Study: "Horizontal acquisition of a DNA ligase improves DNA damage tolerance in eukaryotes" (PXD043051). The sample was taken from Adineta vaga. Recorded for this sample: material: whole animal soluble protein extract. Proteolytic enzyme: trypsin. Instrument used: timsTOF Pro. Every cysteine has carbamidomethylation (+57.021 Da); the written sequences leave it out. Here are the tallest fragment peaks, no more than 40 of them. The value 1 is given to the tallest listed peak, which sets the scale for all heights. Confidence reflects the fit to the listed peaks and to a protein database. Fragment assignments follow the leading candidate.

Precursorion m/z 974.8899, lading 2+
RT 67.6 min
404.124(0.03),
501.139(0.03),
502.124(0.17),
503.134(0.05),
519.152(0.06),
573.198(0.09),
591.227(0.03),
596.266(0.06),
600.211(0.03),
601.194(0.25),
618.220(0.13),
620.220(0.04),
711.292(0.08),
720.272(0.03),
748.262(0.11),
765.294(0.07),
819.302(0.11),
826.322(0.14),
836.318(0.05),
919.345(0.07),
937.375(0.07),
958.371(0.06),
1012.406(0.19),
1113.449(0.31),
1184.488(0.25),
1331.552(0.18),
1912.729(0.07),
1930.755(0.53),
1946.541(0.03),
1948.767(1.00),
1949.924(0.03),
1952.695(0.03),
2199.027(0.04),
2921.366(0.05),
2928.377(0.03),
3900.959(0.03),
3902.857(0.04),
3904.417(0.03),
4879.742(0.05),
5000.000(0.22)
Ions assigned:
596.27 → y4
711.29 → y5 +D
826.32 → y6 +D
1012.41 → y7 +W
1113.45 → y8 +T
1184.49 → y9 +A
1331.55 → y10 +F
404.12 → b3 +QCD
519.15 → b4 +D
618.22 → b5 +V
765.29 → b6 +F
836.32 → b7 +A
937.38 → b8 +T
501.14 → b4-H2O
502.12 → b4-NH3
600.21 → b5-H2O
601.19 → b5-NH3
748.26 → b6-NH3
819.30 → b7-NH3
1948.77 → parent
Match: QCDDVFATWDDEYER
Certainty: secure
Also possible: none in contention
Mods: only the fixed ones | Elemental formula: C83H113N21O32S | Monoisotopic mass: 1947.7581 Da | Share of listed intensity explained: 68% | Bond coverage: 9 of 14 | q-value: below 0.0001 | Stretches of unproven order: Q1-D3, E12-R15